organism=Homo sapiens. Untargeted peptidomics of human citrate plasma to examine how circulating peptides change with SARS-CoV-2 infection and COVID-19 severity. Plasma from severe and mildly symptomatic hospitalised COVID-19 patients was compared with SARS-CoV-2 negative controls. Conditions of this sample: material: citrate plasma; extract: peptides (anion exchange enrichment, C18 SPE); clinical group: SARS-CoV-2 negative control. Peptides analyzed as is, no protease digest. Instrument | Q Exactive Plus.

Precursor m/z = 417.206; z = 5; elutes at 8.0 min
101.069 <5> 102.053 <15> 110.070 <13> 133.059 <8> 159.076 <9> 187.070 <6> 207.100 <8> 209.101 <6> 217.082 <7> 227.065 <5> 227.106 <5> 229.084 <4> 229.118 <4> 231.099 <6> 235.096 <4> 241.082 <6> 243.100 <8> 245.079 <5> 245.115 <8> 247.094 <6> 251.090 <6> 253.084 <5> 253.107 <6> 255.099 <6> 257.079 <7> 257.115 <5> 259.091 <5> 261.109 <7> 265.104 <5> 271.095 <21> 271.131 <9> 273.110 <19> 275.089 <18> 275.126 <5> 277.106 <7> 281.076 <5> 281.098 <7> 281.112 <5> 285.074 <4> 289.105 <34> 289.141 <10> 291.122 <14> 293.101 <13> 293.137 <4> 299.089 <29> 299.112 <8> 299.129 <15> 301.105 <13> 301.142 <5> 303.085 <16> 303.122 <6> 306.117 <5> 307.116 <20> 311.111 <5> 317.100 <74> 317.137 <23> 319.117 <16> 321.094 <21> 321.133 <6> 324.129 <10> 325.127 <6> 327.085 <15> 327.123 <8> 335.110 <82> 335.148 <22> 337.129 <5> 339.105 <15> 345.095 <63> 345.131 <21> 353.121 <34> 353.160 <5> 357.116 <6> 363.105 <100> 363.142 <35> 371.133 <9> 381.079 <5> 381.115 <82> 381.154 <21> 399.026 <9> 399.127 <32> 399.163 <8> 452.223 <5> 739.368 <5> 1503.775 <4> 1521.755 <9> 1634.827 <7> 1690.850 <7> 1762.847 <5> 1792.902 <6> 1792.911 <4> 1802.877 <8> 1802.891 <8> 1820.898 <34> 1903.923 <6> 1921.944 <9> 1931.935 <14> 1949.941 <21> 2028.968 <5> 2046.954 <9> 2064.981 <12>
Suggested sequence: DAHKSEVAHRFKDLGEEN
Confidence: 90%
Alternative assignments: none
Elemental formula: C88H136N28O31
Calculated mass: 2080.9926 Da
Backbone bonds with an ion: 7 of 17
Protein match: Albumin (ALB, P02768)
Precursor neutral mass: 2080.994 Da
Order taken from the database: D1-A2, S5-D13, G15-E16
Peak assignments:
| m/z | ion |
|---|---|
| 102.053 | imm. E |
| 110.070 | imm. H |
| 133.059 | y1 |
| 159.076 | a2 |
| 187.070 | b2 |
| 245.079 | y2-NH3 |
| 306.117 | b3-H2O |
| 324.129 | b3 |
| 452.223 | b4 |
| 1521.755 | b13 |
| 1634.827 | b14 |
| 1792.902 | a16 |
| 1802.891 | b16-H2O |
| 1820.898 | b16 |
| 1921.944 | a17 |
| 1931.935 | b17-H2O |
| 1949.941 | b17 |